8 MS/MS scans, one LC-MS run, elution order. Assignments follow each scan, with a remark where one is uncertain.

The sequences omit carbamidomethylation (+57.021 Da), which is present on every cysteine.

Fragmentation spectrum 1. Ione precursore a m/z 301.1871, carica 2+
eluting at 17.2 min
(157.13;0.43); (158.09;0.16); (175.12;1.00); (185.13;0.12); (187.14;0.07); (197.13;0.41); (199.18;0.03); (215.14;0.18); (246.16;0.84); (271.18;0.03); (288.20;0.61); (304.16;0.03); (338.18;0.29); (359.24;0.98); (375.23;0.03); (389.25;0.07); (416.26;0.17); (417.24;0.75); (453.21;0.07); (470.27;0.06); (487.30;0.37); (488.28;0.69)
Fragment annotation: no assignments
Proposed peptide: no reliable match

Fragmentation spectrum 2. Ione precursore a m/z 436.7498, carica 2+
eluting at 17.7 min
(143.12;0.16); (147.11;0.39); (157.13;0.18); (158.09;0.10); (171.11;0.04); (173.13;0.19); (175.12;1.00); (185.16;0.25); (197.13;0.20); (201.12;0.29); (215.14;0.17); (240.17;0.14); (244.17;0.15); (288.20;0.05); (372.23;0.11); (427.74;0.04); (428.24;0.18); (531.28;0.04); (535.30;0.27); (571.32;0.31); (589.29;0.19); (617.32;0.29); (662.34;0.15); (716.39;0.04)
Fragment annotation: no assignments
Proposed peptide: none found

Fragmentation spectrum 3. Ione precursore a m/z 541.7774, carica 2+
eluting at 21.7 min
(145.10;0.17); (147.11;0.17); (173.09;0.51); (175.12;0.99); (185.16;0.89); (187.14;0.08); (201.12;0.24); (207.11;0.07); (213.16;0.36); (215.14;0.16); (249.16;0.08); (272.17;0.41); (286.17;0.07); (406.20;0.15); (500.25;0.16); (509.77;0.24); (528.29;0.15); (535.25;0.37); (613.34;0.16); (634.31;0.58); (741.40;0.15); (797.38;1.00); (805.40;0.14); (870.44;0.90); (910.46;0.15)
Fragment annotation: no assignments
Proposed peptide: unknown

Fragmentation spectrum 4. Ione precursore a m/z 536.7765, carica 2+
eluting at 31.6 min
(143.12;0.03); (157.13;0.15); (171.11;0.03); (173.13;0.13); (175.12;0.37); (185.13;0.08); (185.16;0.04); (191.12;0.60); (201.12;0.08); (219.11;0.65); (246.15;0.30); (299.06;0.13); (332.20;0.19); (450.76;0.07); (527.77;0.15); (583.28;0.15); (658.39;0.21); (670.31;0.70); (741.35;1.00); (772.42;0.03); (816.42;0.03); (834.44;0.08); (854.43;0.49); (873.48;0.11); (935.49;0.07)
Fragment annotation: 741.35 y7; 670.31 y6; 219.11 b2; 191.12 a2; 854.43 y8; 175.12 y1; 332.20 b3; 157.13 int(LA-CO); 583.28 y5; 185.13 int(LA)
Proposed peptide: AFLASSYASR [90%]
Formula: C48H73N13O15 | Calculated mass: 1071.5349 Da | Matched intensity: 74% | Cleavages seen: 5 of 9

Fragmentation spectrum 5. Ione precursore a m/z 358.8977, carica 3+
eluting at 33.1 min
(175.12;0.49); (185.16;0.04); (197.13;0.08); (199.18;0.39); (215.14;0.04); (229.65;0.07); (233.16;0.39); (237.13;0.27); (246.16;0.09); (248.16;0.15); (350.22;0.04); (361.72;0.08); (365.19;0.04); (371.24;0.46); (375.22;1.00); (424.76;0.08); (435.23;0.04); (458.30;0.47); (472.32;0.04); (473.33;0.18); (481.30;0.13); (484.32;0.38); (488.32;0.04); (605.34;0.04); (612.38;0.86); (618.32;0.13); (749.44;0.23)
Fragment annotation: 375.22 y6++; 612.38 y5; 175.12 y1; 371.24 y3; 199.18 a2; 484.32 y4; 237.13 int(VH); 749.44 y6; 481.30 y8++; 424.76 y7++; 197.13 int(PV); 350.22 int(LVH); 365.19 int(VHQ)
Proposed peptide: ILVHQLPVR [99%]
Formula: C50H87N15O11 | Calculated mass: 1073.6709 Da | Matched intensity: 71% | Cleavages seen: 7 of 8

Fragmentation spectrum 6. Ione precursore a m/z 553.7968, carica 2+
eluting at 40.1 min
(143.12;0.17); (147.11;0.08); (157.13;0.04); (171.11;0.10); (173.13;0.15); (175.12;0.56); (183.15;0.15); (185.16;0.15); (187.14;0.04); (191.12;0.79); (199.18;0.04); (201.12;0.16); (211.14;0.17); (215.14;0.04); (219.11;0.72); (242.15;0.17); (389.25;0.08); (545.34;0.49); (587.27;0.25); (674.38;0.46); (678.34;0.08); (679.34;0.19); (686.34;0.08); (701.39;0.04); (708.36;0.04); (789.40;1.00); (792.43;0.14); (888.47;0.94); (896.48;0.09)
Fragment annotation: 789.40 y7; 888.47 y8; 191.12 a2; 219.11 b2; 175.12 y1; 545.34 y5; 674.38 y6; 201.12 int(VT); 173.13 int(VT-CO); 389.25 y3; 215.14 int(TL); 187.14 int(TL-CO)
Proposed peptide: AFVDEGVTLR [98%]
Formula: C49H79N13O16 | Calculated mass: 1105.5768 Da | Matched intensity: 73% | Cleavages seen: 6 of 9

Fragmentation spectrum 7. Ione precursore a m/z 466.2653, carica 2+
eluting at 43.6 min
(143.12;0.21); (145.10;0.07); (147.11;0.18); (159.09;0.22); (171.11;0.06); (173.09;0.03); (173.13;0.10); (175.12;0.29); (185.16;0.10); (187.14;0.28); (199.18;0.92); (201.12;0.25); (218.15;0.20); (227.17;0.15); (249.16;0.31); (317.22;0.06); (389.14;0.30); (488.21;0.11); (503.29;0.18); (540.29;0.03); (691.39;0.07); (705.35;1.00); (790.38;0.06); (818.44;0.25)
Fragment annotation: 705.35 y6; 199.18 a2; 389.14 int(SDW); 201.12 y2-NH3; 818.44 y7; 159.09 imm. W; 143.12 int(VA-CO); 218.15 y2; 503.29 y4; 147.11 y1; 227.17 b2; 488.21 int(SDWV); 317.22 y3; 171.11 int(VA)
Proposed peptide: LLSDWVAK [95%]
Formula: C44H70N10O12 | Calculated mass: 930.5175 Da | Matched intensity: 75% | Cleavages seen: 6 of 7

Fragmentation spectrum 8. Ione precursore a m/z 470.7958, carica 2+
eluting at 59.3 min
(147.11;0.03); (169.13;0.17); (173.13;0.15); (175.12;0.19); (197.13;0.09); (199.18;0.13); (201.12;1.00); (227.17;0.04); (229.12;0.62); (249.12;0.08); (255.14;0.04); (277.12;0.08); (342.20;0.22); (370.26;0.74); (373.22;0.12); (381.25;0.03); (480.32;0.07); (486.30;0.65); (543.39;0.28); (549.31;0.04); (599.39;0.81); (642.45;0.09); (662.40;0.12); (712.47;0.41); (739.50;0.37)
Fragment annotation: 201.12 a2; 599.39 y5; 486.30 y4; 229.12 b2; 712.47 y6; 342.20 b3; 175.12 y1; 199.18 int(LL-CO); 373.22 y3; 227.17 int(LL); 255.14 y2-NH3
Proposed peptide: DLLLLTPR [90%]
Formula: C43H77N11O12 | Calculated mass: 939.5753 Da | Matched intensity: 64% | Cleavages seen: 5 of 7

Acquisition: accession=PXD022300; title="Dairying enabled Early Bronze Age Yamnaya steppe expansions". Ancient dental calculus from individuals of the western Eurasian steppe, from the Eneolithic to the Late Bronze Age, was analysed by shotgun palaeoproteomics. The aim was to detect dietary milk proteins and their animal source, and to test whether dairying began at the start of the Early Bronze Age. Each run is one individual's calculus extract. Calculus decalcified in EDTA; proteins digested with trypsin by filter-aided sample preparation or SP3; C18 StageTip cleanup; nanoLC-MS/MS on a C18 HSS T3 column, data-dependent HCD on a Q Exactive HF or a Q Exactive. Sample conditions: organism: Homo sapiens; material: dental calculus (ancient). Digestion of the proteins employed trypsin. The spectra were recorded on Q Exactive HF.